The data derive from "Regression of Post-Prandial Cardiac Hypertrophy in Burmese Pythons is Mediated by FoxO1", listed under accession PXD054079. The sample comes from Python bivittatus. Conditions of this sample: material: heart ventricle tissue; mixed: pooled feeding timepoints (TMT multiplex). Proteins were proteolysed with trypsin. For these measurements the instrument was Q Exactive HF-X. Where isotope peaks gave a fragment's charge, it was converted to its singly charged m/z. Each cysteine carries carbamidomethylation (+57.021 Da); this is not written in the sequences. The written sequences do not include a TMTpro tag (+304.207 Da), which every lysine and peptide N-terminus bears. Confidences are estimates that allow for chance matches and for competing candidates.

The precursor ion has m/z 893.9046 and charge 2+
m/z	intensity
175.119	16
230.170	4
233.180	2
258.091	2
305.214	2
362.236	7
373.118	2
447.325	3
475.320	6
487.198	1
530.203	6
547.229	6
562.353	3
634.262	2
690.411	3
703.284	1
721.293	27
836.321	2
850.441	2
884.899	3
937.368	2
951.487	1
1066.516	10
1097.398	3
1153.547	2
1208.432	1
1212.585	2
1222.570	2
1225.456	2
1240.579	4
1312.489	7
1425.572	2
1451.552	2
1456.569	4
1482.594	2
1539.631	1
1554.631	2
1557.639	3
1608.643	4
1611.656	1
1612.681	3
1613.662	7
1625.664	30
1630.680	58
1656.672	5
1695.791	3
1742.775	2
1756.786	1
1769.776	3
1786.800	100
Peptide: GISQCTDSSPCDR (firm, 99%)
Molecular formula: C63[13C]7H116N20[15N]2O28S2
Explained intensity: 63%
Bonds covered: 10 of 12
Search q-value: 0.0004
Organism: Python bivittatus
Labelled peaks: 175.119 (y1) | 547.229 (y4) | 634.262 (y5) | 721.293 (y6) | 836.321 (y7) | 937.368 (y8) | 1097.398 (y9) | 1225.456 (y10) | 1312.489 (y11) | 1425.572 (y12) | 362.236 (b1) | 475.320 (b2) | 562.353 (b3) | 690.411 (b4) | 850.441 (b5) | 951.487 (b6) | 1066.516 (b7) | 1153.547 (b8) | 1240.579 (b9) | 1612.681 (b12) | 530.203 (y4-NH3) | 703.284 (y6-H2O) | 1208.432 (y10-NH3) | 1222.570 (b9-H2O) | 447.325 (a2) | 1212.585 (a9) | 884.899 (prec-H2O++) | 1786.800 (prec) | 373.118 (PCD internal) | 305.214 (tag ion)